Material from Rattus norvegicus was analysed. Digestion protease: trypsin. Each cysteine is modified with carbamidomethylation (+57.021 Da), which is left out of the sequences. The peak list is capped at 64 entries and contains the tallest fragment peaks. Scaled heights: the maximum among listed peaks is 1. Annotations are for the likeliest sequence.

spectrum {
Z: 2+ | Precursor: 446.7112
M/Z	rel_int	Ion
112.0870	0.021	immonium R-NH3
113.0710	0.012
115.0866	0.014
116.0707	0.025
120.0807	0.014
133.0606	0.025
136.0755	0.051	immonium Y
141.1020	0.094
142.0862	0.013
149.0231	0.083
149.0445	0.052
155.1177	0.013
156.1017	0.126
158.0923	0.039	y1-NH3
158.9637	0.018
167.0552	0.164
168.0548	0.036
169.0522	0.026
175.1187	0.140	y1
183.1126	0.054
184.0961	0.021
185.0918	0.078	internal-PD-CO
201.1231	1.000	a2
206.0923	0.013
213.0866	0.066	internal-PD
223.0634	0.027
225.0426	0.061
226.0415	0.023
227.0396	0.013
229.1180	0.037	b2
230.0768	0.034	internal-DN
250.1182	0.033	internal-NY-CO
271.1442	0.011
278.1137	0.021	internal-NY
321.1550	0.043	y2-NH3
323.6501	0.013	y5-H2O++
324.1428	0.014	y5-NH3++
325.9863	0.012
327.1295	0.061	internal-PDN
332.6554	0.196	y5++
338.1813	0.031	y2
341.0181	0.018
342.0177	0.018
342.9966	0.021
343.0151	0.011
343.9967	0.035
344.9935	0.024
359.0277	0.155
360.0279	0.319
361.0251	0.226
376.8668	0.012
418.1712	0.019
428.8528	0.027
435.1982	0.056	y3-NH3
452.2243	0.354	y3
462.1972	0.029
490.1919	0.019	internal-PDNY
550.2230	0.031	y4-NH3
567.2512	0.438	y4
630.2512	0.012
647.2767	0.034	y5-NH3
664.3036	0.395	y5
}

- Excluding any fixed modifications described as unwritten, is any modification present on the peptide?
  The answer is no.

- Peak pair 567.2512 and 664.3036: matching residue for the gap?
  Gap of 97.0524 observed, consistent with residue mass 97.0528 for proline (P).

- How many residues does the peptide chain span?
  Peptide length = 7 residues.

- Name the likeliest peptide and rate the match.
  1) DIPDNYR | 99%

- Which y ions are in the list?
  y1, y2, y3, y4 and y5.